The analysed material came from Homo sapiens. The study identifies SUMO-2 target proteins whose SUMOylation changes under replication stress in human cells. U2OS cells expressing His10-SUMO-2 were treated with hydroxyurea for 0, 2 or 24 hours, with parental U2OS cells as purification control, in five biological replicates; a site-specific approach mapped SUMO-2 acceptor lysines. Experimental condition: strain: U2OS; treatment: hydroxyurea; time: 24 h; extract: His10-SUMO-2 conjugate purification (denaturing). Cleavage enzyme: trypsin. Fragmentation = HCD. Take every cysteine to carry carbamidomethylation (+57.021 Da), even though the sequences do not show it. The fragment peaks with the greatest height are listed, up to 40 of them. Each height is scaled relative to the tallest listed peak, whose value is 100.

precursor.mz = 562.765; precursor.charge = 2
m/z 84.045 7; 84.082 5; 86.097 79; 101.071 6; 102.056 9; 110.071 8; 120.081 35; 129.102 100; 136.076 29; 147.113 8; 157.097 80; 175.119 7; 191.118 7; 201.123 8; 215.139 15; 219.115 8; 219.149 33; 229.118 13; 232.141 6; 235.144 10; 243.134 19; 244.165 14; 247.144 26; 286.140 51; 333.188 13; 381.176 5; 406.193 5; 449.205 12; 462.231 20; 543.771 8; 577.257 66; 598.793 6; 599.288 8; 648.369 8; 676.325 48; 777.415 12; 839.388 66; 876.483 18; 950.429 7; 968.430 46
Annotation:
84.045  imm(E-H2O)
86.097  imm(L/I)
102.056  imm(E)
129.102  a1
136.076  imm(Y)
157.097  b1
175.119  y1
232.141  y2
286.140  b2
333.188  y3
449.205  b3
462.231  y4
577.257  y5
676.325  y6
839.388  y7
950.429  y8-H2O
968.430  y8
Best hit: (carb)-IEYVDETGR
Assignment confidence: 99%
PTMs: carbamylation on the N-terminus | Chemical formula: C47H73N13O19 | Source protein: U4/U6.U5 tri-snRNP-associated protein 1 (SART1, O43290) | Order not fixed by the main ion series: none